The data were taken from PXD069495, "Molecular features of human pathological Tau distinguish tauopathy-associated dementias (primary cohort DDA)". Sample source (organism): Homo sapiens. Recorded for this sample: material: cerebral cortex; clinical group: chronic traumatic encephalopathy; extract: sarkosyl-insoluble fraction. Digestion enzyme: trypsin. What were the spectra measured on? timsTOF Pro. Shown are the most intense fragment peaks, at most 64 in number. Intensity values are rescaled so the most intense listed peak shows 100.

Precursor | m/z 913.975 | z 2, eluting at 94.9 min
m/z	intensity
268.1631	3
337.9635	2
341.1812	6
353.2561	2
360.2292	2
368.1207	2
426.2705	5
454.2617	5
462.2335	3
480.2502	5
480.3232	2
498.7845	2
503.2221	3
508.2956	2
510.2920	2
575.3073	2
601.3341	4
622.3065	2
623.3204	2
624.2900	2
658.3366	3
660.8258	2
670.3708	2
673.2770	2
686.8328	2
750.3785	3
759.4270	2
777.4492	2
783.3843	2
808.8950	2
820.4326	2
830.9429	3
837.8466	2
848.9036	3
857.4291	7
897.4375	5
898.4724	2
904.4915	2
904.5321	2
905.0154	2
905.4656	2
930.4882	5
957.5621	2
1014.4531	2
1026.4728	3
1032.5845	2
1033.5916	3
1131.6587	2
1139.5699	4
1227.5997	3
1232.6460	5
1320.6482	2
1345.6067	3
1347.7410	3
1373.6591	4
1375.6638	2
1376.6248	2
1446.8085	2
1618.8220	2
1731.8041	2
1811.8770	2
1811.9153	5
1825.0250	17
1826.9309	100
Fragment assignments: y3 +VNK 360.2292 | y6 +QDF 750.3785 | y7 +F 897.4375 | y8 +E 1026.4728 | y9 +L 1139.5699 | y11 +FS 1373.6591 | y14++ +SGV 808.8950 | y15++ +P 857.4291 | b5 454.2617 | b6 +F 601.3341 | b9 +SLE 930.4882 | b12 +FQD 1320.6482 | y15-NH3++ 848.9036 | a5 426.2705 | p-NH3++ 905.4656 | p 1826.9309
Best hit: LPSGVFSLEFQDFVNK
Chance of being right: 0.99
Modifications: none | Explained intensity: 55% | Bonds covered: 10 of 15 | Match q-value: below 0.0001 | From protein: Dual specificity mitogen-activated protein kinase kinase 1 (MAP2K1, Q02750) | Protein positions: 325-340 | Order not shown by the fragments: S3-V5, Q11-D12, V14-K16